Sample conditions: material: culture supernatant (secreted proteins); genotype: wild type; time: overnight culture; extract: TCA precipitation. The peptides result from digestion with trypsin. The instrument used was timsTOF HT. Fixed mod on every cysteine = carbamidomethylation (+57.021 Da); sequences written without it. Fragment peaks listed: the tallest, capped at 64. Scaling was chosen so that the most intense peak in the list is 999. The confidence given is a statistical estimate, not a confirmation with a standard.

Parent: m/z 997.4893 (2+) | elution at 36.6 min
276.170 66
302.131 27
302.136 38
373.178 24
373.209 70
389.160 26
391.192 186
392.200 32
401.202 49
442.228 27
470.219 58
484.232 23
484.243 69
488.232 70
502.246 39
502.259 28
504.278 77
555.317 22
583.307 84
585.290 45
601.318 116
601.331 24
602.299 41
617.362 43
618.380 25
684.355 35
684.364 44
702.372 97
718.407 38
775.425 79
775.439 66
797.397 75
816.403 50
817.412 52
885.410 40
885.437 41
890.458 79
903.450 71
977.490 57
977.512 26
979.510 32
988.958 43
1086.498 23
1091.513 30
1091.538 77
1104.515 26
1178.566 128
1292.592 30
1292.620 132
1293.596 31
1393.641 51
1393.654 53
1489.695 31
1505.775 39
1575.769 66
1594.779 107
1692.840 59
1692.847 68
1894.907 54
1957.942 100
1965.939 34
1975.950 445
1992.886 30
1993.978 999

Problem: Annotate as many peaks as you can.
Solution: 276.17 = y2+; 391.19 = y3+; 504.28 = y4+; 617.36 = y5+; 718.41 = y6+; 775.43 = y7+; 890.46 = y8+; 977.49 = y9+; 1091.54 = y10+; 1178.57 = y11+; 1292.62 = y12+; 1393.65 = y13+; 797.40 = y15++; 1692.84 = y16+; 1894.91 = y18+; 302.14 = b3+; 401.20 = b4+; 488.23 = b5+; 601.32 = b6+; 702.37 = b7+; 816.40 = b8+; 903.45 = b9+; 1104.52 = b11+; 373.18 = y3-H2O+; 1489.70 = y14-NH3+; 1575.77 = y15-H2O+; 470.22 = b5-H2O+; 583.31 = b6-H2O+; 684.36 = b7-H2O+; 885.44 = b9-H2O+; 1086.50 = b11-H2O+; 373.21 = a4+; 988.96 = precursor-NH3++; 1993.98 = precursor+; 817.41 = b8+ iso1

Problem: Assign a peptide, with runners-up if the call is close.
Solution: VSDVSLTNSNSN(+0.98)GTLIDTR
How sure: 0.99